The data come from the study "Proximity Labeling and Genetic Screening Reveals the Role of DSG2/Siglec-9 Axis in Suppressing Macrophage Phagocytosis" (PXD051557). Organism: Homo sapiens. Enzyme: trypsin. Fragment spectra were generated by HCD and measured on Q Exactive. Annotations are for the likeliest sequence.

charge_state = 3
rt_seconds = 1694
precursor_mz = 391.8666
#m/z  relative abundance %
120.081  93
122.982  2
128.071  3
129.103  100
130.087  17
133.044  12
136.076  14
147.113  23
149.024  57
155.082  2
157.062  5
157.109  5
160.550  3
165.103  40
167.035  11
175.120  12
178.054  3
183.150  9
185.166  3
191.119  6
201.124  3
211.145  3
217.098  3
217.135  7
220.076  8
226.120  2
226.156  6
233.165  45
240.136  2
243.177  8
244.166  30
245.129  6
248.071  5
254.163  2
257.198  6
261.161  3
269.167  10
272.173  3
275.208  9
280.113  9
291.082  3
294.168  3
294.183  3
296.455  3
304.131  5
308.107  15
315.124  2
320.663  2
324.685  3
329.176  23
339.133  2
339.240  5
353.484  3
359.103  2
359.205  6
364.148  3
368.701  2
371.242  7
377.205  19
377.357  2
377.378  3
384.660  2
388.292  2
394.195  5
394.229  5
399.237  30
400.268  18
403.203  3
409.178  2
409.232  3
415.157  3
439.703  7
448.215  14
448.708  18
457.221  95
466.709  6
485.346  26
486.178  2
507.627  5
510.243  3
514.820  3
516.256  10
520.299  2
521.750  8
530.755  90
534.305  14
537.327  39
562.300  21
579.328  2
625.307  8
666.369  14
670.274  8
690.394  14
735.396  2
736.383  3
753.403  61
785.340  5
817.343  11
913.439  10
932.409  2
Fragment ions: 147.113 y1, 244.166 y2, 400.268 y3, 537.327 y4, 269.167 y4^2+, 666.369 y5, 753.403 y6, 377.205 y6^2+, 913.439 y7, 457.221 y7^2+, 530.755 y8^2+, 261.161 b2, 129.103 y1-18, 130.087 y1-17, 226.156 y2-18, 520.299 y4-17, 324.685 y5-18^2+, 735.396 y6-18, 736.383 y6-17, 448.215 y7-18^2+, 448.708 y7-17^2+, 521.750 y8-18^2+, 233.165 a2, 220.076 int C[Carbamidomethyl]S-28, 248.071 int C[Carbamidomethyl]S, 254.163 int RP, 280.113 int FC[Carbamidomethyl]-28, 294.168 int HR, 308.107 int FC[Carbamidomethyl], 510.243 int SEHR, 120.081 imm F, 133.044 imm C(cam)
Peptide: LFC[Carbamidomethyl]SEHRPK 99%
Chemical formula: C51H80N16O14S
Precursor error: +1.6 ppm
Share of listed intensity explained: 61%
Bonds covered: 8 of 8
Source protein: High mobility group protein B2 (HMGB2, P26583)